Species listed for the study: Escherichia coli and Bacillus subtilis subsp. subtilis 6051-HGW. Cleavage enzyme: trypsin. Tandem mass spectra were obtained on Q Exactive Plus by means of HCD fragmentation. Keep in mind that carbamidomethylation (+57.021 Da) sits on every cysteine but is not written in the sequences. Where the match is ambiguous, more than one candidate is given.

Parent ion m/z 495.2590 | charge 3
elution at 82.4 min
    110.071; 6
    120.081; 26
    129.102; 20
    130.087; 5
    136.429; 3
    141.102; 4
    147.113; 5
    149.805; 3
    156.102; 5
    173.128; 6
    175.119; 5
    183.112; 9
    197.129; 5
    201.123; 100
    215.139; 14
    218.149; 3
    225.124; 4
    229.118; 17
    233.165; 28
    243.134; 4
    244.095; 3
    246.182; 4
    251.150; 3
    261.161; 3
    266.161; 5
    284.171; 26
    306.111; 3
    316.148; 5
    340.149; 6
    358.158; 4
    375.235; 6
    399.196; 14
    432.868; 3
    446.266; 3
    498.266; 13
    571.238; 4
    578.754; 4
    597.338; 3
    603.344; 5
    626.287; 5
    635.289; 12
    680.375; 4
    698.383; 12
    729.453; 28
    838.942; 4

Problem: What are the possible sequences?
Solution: DLELDSLTVVN[Deamidated]HK
Confidence: secure, 99%

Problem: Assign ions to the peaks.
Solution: {"H immonium": 110.071, "y1-H2O": 129.102, "y1-NH3": 130.087, "y1": 147.113, "int LT-H2O": 197.129, "a2": 201.123, "int LT": 215.139, "int LE-H2O": 225.124, "b2": 229.118, "int LE": 243.134, "y2-H2O": 266.161, "y2": 284.171, "int LDS": 316.148, "b3-H2O": 340.149, "b3": 358.158, "y3": 399.196, "y4": 498.266, "y5": 597.338, "y6-H2O": 680.375, "y6": 698.383}

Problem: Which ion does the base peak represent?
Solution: mz=201.123; ion=a2; description=the first 2 residues (DL), charge 1+, minus CO

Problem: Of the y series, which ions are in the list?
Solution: y1, y2, y3, y4, y5 and y6.

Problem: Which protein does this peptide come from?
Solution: Uncharacterized protein YkvS (ykvS, O31684, Bacillus subtilis), residues 40 to 52.

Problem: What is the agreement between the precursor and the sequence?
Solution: Error in ppm: -1.0 (calculated m/z 495.2595).